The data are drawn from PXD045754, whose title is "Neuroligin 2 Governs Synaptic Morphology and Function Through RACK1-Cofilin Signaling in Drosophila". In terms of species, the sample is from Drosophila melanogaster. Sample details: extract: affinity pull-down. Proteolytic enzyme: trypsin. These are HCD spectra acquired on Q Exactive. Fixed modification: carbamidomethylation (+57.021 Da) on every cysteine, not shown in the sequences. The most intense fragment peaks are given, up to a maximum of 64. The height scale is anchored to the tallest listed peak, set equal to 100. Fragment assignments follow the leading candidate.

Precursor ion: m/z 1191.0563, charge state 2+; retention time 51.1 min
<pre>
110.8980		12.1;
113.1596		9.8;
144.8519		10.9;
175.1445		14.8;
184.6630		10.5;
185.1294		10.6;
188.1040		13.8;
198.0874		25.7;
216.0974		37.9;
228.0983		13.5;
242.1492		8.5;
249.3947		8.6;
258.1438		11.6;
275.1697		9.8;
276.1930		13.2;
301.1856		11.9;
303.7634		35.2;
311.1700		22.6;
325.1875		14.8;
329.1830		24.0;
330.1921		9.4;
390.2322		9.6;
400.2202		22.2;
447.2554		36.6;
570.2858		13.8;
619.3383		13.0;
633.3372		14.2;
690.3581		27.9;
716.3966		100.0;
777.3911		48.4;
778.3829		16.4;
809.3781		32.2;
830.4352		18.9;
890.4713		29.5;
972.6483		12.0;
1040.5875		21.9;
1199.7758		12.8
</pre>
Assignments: 275.17: y2, 619.34: y6, 716.40: y7, 830.44: y8, 1040.59: y10, 216.10: b2, 329.18: b3, 400.22: b4, 258.14: y2-NH3, 198.09: b2-H2O, 311.17: b3-H2O, 188.10: a2, 301.19: a3, 185.13: internal-IA, 242.15: internal-LQ, 325.19: internal-PLN, 570.29: internal-PGSSLQ
Proposed peptide: NTIAFMETSEGCPLNPGSSLQK (confidence 90%)
Modifications: only the fixed ones
Calculated mass: 2380.1039 Da
Cleavages seen: 8 of 21
Protein: Phosrestin-2 (Arr1, P15372)
Species: Drosophila melanogaster
Order not shown by the fragments: N1-T2, F5-C12, P13-L14, G17-L20, Q21-K22